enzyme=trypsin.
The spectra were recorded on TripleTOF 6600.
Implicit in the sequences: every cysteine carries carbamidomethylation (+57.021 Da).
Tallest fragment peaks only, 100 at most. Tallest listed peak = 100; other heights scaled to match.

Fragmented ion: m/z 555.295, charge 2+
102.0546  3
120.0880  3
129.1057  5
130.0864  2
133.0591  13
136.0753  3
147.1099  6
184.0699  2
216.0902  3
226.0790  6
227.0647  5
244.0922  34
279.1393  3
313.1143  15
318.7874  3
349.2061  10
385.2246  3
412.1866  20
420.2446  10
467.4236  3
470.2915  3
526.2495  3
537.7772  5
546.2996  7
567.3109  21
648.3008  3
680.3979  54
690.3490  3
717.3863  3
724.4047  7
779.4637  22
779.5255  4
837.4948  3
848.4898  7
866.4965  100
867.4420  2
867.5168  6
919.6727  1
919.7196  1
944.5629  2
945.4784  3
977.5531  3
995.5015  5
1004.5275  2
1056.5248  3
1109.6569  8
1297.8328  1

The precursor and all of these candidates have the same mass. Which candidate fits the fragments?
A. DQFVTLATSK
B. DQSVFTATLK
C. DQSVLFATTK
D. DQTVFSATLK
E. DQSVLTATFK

Answer: C
Match counts for b and y ions: 3 for A, 5 for B, 9 for C, 3 for D and 6 for E.

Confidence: 0.99
Fragment ions:
130.0864	y1-NH3
147.1099	y1
226.0790	b2-H2O
227.0647	b2-NH3
244.0922	b2
313.1143	b3-H2O
349.2061	y3
412.1866	b4-H2O
420.2446	y4
526.2495	b5-NH3
567.3109	y5
680.3979	y6
690.3490	b6
779.4637	y7
848.4898	y8-H2O
866.4965	y8
945.4784	b9-H2O